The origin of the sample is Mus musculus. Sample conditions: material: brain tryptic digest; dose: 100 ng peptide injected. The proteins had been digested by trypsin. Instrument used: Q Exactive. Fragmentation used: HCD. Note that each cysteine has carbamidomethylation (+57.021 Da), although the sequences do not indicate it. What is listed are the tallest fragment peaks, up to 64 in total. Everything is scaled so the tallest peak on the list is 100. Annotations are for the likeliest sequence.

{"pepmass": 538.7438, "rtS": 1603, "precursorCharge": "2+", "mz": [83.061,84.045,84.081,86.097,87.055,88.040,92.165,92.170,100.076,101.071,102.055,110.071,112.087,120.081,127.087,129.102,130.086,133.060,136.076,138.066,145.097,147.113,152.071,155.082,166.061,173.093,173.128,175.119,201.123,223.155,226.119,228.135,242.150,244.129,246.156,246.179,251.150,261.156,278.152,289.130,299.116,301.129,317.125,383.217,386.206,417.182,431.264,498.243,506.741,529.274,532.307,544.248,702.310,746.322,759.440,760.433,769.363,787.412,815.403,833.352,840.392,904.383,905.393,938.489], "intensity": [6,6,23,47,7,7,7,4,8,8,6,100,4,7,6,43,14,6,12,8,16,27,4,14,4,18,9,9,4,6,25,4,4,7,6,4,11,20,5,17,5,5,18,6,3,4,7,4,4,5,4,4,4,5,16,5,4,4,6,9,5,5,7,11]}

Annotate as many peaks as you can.
175.119 y1 +R; 246.156 y2 +A; 383.217 y3 +H; 498.243 y4 +D; 746.322 y6 +TM[+15.9949]; 833.352 y7 +S; 417.182 y7 2+; 904.383 y8 +A; 173.093 b2 +AT; 244.129 b3 +A; 769.363 y7-CH4SO; 840.392 y8-CH4SO; 155.082 b2-H2O; 226.119 b3-H2O; 145.097 a2; 506.741 parent-CH4SO 2+; 88.040 immonium D; 110.071 immonium H; 112.087 immonium R-NH3

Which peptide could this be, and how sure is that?
ATASTM[+15.9949]DHAR
P(correct): 0.99

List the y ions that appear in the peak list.
y1, y2, y3, y4, y6, y7 and y8.

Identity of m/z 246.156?
What appears at m/z 246.156 is y2, namely the last 2 residues (AR), charge 1+.

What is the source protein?
Myelin basic protein (Mbp, P04370), residues 148 to 157.

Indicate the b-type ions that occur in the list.
b2 and b3.